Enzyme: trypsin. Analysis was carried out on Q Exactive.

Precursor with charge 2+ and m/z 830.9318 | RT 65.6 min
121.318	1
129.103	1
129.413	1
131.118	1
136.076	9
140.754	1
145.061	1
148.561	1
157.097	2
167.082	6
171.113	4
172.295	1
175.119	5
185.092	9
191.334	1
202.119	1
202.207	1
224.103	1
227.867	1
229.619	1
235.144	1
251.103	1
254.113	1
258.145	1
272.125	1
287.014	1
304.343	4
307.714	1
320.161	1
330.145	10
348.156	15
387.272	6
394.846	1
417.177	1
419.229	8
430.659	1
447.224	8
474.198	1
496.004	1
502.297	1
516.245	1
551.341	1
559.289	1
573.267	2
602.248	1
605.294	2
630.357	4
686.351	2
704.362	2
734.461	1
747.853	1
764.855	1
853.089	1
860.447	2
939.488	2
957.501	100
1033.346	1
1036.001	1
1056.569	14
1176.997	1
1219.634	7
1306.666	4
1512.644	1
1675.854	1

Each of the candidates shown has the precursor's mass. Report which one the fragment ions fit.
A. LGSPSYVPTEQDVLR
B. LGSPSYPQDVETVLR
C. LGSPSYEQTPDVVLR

Pick A, LGSPSYVPTEQDVLR. Series b and y, matched ions: 13 for A, 8 for B and 8 for C.

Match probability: 99%
Fragment matches:
m/z 136.076: immonium Y
m/z 145.061: internal GS
m/z 157.097: internal SP-CO
m/z 167.082: internal SP-H2O
m/z 171.113: b(2)
m/z 175.119: y(1)
m/z 185.092: internal SP
m/z 251.103: internal SY
m/z 254.113: internal SPS-H2O
m/z 258.145: b(3)
m/z 272.125: internal SPS
m/z 330.145: internal PSY-H2O
m/z 348.156: internal PSY
m/z 387.272: y(3)
m/z 447.224: internal PSYV
m/z 502.297: y(4)
m/z 605.294: b(6)
m/z 630.357: y(5)
m/z 686.351: b(7)-H2O
m/z 704.362: b(7)
m/z 860.447: y(7)
m/z 939.488: y(8)-H2O
m/z 957.501: y(8)
m/z 1056.569: y(9)
m/z 1219.634: y(10)
m/z 1306.666: y(11)